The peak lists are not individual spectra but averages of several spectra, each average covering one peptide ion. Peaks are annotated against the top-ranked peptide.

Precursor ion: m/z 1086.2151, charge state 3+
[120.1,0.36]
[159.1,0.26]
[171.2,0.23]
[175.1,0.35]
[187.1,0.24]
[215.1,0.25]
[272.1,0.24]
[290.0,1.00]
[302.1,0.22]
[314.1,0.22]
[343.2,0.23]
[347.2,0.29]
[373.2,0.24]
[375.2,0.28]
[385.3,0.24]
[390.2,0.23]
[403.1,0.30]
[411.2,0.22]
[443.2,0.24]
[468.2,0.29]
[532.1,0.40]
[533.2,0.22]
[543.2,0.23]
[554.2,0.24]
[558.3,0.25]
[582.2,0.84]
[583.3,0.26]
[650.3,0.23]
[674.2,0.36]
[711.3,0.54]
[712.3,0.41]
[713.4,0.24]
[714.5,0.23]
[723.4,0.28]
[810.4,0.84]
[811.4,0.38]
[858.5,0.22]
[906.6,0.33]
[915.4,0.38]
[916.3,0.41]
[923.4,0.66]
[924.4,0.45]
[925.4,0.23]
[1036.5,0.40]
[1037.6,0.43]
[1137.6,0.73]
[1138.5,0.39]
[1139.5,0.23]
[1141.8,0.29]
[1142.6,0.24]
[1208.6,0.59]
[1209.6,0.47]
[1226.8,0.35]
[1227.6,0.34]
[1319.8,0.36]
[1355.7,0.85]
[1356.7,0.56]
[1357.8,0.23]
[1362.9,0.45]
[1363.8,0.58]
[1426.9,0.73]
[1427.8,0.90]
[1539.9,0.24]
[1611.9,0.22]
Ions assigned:
290.0,b3+
1427.8,y13+ or y27++
1356.7,y12+
1209.6,y11+
924.4,y8+
1362.9,y26++
1037.6,y9+
712.3,y6+
532.1,b5+
1138.5,y10+
915.4,b18++
120.1,immonium F
1319.8,y25++
175.1,y1+
906.6,y17++
403.1,b4+
1141.8,y21++
723.4,y20+++ or b14++
375.2,a4+
159.1,immonium W
713.4,y6+ isotope
272.1,b3-H2O+
1357.8,y12+ isotope
1139.5,y10+ isotope
925.4,y8+ isotope
1611.9,y15+
411.2,y3+
Possible peptides:
1. AAM(ox)IESGQGIDWAVAEALAFATLIVEGN(deam)HVR	strong, 85%
2. AAM(ox)IESGQ(deam)GIDWAVAEALAFATLIVEGNHVR	very weak, 10%
Same sequence; the site is what is uncertain.
Chemical formula: C144H226N38O46S
Share of listed intensity explained: 42%
Bond coverage: 16 of 30

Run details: Organism of origin: Zea mays. These are HCD spectra. MS2 resolution: low (0.5 m/z tolerance).